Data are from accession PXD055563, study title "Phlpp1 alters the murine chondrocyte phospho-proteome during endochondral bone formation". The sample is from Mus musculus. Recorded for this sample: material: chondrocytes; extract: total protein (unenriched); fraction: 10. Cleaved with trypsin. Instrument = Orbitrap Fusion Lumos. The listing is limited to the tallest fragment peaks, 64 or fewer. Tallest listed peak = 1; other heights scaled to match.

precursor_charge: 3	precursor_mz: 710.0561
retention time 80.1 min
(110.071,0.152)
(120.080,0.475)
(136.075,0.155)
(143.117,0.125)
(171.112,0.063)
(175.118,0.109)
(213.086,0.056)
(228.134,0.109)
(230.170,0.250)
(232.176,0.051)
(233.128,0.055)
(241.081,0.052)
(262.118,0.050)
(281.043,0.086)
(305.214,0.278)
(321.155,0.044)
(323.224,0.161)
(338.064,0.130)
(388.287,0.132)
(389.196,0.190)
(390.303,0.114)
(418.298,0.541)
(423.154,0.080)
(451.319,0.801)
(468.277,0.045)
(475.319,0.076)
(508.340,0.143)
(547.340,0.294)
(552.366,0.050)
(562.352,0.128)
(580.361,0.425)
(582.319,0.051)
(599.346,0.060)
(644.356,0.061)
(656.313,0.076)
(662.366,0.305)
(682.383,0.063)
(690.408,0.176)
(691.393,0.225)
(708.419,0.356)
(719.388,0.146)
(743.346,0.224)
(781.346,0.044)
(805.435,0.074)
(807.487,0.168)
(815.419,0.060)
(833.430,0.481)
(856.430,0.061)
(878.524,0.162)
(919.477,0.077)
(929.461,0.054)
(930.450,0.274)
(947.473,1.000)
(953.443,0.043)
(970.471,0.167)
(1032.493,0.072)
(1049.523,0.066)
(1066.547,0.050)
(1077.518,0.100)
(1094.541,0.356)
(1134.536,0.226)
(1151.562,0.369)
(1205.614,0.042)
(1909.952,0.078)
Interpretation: [TMTpro]-IEDGNNFGVAVQEK[TMTpro]
Reliability: almost certain, 99%
PTMs: a TMTpro tag on the N-terminus and a TMTpro tag on K14 | Elemental formula: C81[13C]14H152N20[15N]4O30 | Theoretical neutral mass: 2127.1457 Da | Precursor error: +0.3 ppm | Stretches of unproven order: none
Assigned peaks: 120.080 [Imm-F], 143.117 [int. VA-CO], 171.112 [int. VA], 228.134 [int. VQ], 262.118 [int. NF], 305.214 [tag ion], 390.303 [a1], 418.298 [b1], 451.319 [y1], 547.340 [b2], 562.352 [y2-H2O], 580.361 [y2], 644.356 [b3-H2O], 662.366 [b3], 690.408 [y3-H2O], 691.393 [y3-NH3], 708.419 [y3], 719.388 [b4], 805.435 [a5], 807.487 [y4], 815.419 [b5-H2O], 833.430 [b5], 878.524 [y5], 919.477 [a6], 929.461 [b6-H2O], 930.450 [b6-NH3], 947.473 [b6], 1066.547 [a7], 1077.518 [b7-NH3], 1094.541 [b7], 1134.536 [b8-NH3], 1151.562 [b8]